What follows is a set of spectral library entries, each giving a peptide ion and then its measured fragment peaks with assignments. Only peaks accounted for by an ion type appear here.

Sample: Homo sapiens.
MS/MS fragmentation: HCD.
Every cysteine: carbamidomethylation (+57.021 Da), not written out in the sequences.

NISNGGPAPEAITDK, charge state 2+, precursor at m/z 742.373
147.1129 5 y1
200.1391 100 a2
202.0820 7 int SN
211.1072 5 b2-NH3
228.1339 40 b2
259.1026 2 int SNG
262.1386 6 y2
297.1556 6 b3-H2O
298.1400 8 b3-NH3
315.1651 11 b3
316.1230 4 int SNGG
363.1863 24 y3
469.2040 5 b5-NH3
471.2479 9 y9^2
476.2713 8 y4
486.2299 5 b5
526.2252 6 b6-NH3
547.3074 11 y5
627.2953 5 int PEAITD
694.3195 6 b8-NH3
733.8575 5 prec-NH3^2
755.3981 2 y7-H2O
773.4027 74 y7
844.4393 5 y8
941.4922 56 y9
998.5155 25 y10
1055.5352 39 y11
1152.5546 5 y12-NH3
1169.5774 23 y12
1238.6021 4 y13-H2O
1239.5927 17 y13-NH3
1256.6099 77 y13
How sure: 0.99

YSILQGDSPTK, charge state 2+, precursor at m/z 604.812
147.1124 18 y1
173.1282 11 int SI-CO
199.1073 5 int PT
199.1800 10 int IL-CO
201.1230 10 int SI
223.1073 25 a2
227.1754 7 int IL
233.0914 12 b2-H2O
242.1497 8 int LQ
251.1021 33 b2
345.2125 25 y3
346.1755 47 b3-H2O
364.1866 16 b3
432.2451 30 y4
547.2700 7 y5
714.3425 13 y7-H2O
715.3251 48 y7-NH3
732.3517 57 y7
845.4351 100 y8
958.5184 34 y9
1045.5527 28 y10
How sure: 0.99

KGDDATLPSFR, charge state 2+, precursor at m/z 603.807
101.1076 14 a1
112.0871 13 immonium R-NH3
120.0807 31 immonium F
158.0922 21 y1-NH3
169.0968 21 b2-NH3
175.1187 100 y1
186.1233 19 b2
301.1498 25 b3
416.1743 19 b4
489.2441 29 y4-NH3
506.2715 77 y4
594.8057 25 prec-H2O^2
595.2975 24 prec-NH3^2
619.3566 22 y5
701.3425 14 b7
720.4047 42 y6
791.4404 64 y7
906.4649 31 y8
1021.4904 23 y9
1078.5137 95 y10
How sure: 0.99